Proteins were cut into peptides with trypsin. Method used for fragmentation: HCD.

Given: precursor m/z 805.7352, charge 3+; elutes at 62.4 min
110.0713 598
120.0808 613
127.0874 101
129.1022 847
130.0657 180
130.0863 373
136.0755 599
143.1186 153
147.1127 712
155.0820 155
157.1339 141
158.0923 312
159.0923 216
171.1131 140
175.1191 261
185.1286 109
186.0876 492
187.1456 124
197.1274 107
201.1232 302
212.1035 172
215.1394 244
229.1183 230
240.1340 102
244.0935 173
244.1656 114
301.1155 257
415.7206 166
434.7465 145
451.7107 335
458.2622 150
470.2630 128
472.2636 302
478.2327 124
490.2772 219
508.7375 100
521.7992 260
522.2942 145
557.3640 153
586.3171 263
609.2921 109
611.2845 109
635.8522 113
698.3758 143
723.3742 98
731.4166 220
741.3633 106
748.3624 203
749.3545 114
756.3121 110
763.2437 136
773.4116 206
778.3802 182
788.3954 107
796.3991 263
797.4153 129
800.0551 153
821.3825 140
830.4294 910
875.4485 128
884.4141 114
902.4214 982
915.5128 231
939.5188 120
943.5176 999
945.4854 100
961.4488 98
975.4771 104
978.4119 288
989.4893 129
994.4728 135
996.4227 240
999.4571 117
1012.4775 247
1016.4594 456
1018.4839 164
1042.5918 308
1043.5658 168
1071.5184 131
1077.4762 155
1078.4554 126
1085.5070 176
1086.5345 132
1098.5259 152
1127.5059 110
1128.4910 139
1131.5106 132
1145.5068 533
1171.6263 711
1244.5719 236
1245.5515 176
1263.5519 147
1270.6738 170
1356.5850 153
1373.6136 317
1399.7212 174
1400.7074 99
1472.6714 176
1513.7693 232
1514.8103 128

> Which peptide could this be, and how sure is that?
GRLYPWGIVEVENPGHCDFVK
P(correct): 0.99

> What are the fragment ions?
  147.1127 y1
  197.1274 y3^2
  611.2845 y5
  902.4214 y8
  451.7107 y8^2
  1016.4594 y9
  508.7375 y9^2
  1145.5068 y10
  1244.5719 y11
  1373.6136 y12
  1472.6714 y13
  490.2772 b4
  773.4116 b6
  830.4294 b7
  415.7206 b7^2
  943.5176 b8
  472.2636 b8^2
  1042.5918 b9
  521.7992 b9^2
  1171.6263 b10
  586.3171 b10^2
  1270.6738 b11
  635.8522 b11^2
  1399.7212 b12
  1513.7693 b13
  1085.5070 b19^2
  129.1022 y1-H2O
  130.0863 y1-NH3
  884.4141 y8-H2O
  1127.5059 y10-H2O
  1128.4910 y10-NH3
  1356.5850 y12-NH3
  797.4153 b14-NH3^2
  800.0551 prec-NH3^3
  127.0874 int. PG-CO
  143.1186 int. GI-CO
  155.0820 int. PG
  171.1131 int. GI
  201.1232 int. VE-CO
  212.1035 int. NP
  229.1183 int. VE
  244.0935 int. EN
  110.0713 H immonium
  120.0808 F immonium
  136.0755 Y immonium
  159.0923 W immonium

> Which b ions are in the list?
b4, b6, b7, b8, b9, b10, b11, b12, b13 and b19.

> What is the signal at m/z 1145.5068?
Peak m/z 1145.5068 -> y10: the last 10 residues (ENPGHCDFVK), charge 1+.